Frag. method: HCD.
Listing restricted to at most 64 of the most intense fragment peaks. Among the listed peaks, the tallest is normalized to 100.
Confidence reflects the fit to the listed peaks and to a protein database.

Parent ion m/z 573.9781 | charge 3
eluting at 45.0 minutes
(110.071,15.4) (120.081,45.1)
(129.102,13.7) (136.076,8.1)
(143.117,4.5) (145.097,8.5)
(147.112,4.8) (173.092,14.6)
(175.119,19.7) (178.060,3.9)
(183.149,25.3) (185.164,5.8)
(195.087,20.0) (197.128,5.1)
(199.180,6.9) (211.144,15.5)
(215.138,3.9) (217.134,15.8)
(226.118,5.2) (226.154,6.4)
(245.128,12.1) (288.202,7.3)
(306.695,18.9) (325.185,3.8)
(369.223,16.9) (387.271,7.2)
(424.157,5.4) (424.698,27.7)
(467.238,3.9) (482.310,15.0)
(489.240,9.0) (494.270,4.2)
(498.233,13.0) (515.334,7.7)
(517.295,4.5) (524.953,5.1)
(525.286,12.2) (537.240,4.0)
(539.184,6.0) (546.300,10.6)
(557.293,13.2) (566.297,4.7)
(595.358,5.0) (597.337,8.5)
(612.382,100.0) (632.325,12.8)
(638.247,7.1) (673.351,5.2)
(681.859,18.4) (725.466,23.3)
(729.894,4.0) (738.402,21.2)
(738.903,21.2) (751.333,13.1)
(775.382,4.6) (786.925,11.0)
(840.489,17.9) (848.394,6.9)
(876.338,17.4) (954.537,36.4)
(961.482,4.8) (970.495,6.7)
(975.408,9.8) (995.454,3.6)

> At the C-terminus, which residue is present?
Arginine, symbol R.

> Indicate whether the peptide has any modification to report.
Negative.

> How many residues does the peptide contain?
Length: 15 residues.

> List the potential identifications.
  FPLVDGHNDLPQVLR: very strong

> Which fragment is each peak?
175.12 = y1 | 288.20 = y2 | 387.27 = y3 | 515.33 = y4 | 612.38 = y5 | 306.70 = y5^2+ | 725.47 = y6 | 840.49 = y7 | 954.54 = y8 | 546.30 = y9^2+ | 632.33 = y11^2+ | 681.86 = y12^2+ | 738.40 = y13^2+ | 786.93 = y14^2+ | 524.95 = y14^3+ | 245.13 = b2 | 995.45 = b9 | 498.23 = b9^2+ | 595.36 = y5-NH3 | 566.30 = y10-NH3^2+ | 673.35 = y12-NH3^2+ | 729.89 = y13-NH3^2+ | 217.13 = a2 | 183.15 = int(PL-CO) | 195.09 = int(GH) | 211.14 = int(PL) | 226.12 = int(PQ) | 325.19 = int(PQV) | 424.16 = int(DGHN) | 110.07 = immonium H | 120.08 = immonium F | 738.90 = y13^2+ iso1